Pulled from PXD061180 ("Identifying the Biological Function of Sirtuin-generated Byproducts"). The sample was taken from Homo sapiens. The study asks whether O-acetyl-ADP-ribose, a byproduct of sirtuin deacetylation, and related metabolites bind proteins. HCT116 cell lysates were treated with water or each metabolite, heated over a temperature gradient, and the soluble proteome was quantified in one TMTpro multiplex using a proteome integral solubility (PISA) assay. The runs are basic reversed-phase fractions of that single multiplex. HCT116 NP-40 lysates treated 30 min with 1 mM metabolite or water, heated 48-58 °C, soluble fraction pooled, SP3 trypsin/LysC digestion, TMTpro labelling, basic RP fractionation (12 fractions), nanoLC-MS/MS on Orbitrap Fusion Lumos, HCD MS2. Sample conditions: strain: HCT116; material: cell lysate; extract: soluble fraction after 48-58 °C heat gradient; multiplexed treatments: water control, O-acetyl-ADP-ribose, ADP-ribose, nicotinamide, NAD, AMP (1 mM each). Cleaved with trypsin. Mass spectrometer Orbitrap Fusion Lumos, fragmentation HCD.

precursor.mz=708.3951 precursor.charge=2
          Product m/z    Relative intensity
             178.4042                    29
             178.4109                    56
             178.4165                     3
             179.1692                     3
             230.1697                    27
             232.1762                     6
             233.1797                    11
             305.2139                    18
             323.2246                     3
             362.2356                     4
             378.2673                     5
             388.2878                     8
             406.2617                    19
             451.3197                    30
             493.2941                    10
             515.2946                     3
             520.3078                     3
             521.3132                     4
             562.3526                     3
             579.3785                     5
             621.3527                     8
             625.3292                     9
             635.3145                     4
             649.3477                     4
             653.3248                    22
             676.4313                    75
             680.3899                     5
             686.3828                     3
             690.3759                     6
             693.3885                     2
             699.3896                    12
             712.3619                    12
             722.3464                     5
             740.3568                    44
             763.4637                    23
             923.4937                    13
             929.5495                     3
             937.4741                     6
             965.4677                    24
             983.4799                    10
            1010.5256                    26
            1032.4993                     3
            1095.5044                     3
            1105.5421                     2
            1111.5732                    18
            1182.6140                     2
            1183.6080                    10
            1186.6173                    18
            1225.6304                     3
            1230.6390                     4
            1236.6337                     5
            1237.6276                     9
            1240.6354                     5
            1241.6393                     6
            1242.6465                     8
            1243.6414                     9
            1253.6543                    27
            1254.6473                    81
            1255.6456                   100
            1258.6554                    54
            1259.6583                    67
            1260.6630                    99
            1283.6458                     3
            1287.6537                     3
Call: [TMTpro]-TSC[Carbamidomethyl]SPQK[TMTpro]
Estimated confidence: 99%
Mods: a TMTpro tag on the N-terminus, carbamidomethylation on C3 and a TMTpro tag on K7; Elemental formula: C47[13C]14H104N12[15N]4O19S; Calculated mass: 1414.7735 Da; Intensity explained: 33%; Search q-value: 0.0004; Order not fixed by the main ion series: none
Ion assignments:
305.2139: intact tag
378.2673: a1
406.2617: b1
451.3197: y1
493.2941: b2
562.3526: y2-NH3
579.3785: y2
625.3292: a3
635.3145: b3-H2O
653.3248: b3
676.4313: y3
699.3896: prec-H2O²⁺
712.3619: a4
722.3464: b4-H2O
740.3568: b4
763.4637: y4
923.4937: y5
937.4741: a6
965.4677: b6
1010.5256: y6